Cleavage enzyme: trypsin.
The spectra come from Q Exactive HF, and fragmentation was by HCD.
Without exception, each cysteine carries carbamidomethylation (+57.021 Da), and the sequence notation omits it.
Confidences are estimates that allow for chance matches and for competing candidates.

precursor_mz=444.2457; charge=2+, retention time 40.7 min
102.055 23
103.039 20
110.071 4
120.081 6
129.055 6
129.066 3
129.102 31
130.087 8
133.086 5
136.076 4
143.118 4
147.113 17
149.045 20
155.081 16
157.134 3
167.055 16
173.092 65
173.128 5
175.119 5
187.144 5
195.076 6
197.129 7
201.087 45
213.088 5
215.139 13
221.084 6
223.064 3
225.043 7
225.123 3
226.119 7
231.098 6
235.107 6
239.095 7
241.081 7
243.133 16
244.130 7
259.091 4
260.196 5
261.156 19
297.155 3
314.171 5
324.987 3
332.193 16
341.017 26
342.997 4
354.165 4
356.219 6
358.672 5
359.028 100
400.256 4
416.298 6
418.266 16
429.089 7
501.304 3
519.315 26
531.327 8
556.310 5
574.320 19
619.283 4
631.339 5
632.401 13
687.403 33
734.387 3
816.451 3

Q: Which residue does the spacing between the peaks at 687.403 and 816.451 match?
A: The gap is 129.048, which matches glutamate (E), residue mass 129.043.

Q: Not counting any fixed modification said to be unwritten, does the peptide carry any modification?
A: No.

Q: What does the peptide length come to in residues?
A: It contains 8 residues.

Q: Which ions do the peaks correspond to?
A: 173.092 = a2; 201.087 = b2; 687.403 = y6; 129.102 = y1-H2O; 102.055 = immonium E; 261.156 = y2; 574.320 = y5; 147.113 = y1; 332.193 = y3; 130.087 = y1-NH3; 244.130 = y2-NH3; 356.219 = internal LEL; 556.310 = y5-H2O; 314.171 = b3; 816.451 = y7

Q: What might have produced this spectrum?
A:
#1 AELELANK	99%

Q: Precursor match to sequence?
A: By calculation the m/z is 444.2453, which means an error of +1.0 ppm.

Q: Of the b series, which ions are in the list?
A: b2 and b3.